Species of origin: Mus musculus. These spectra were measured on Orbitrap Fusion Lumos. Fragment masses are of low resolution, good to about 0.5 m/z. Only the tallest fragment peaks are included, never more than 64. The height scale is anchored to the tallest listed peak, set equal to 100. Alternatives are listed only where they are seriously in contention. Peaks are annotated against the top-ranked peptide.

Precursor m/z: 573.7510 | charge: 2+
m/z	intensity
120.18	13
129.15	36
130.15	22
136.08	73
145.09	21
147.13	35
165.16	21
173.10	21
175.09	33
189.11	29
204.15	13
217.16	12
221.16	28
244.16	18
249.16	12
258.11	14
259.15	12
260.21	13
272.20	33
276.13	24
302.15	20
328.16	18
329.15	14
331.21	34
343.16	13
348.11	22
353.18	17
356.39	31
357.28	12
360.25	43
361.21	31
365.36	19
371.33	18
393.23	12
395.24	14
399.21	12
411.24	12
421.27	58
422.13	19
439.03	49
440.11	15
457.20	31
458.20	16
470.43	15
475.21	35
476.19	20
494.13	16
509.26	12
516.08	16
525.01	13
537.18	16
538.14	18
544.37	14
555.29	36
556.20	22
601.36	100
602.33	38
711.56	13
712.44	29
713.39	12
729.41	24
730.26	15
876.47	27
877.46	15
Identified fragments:
| m/z | ion |
|---|---|
| 175.09 | y_1 |
| 360.25 | y_3 |
| 475.21 | y_4 |
| 173.10 | b_2 |
| 343.16 | y_3-NH3 |
| 544.37 | y_5-H3PO4 |
| 601.36 | y_6-H3PO4 |
| 729.41 | y_7-H3PO4 |
| 876.47 | y_8-H3PO4 |
| 302.15 | b_3-H2O |
| 145.09 | a_2 |
| 525.01 | p-H3PO4²⁺ |
| 120.18 | imm. F |
| 602.33 | y_6-H3PO4 13C |
| 730.26 | y_7-H3PO4 13C |
| 877.46 | y_8-H3PO4 13C |
Candidate: ATFQGS[Phospho]DGKR
Match probability: 99%
Alternative assignments: none
Mods: phosphorylation on S6 | Intensity explained: 29% | Protein match: Rho guanine nucleotide exchange factor 33 (Arhgef33, Q8BW86) | Protein positions: 300-309 | Observed mass: 1145.487 Da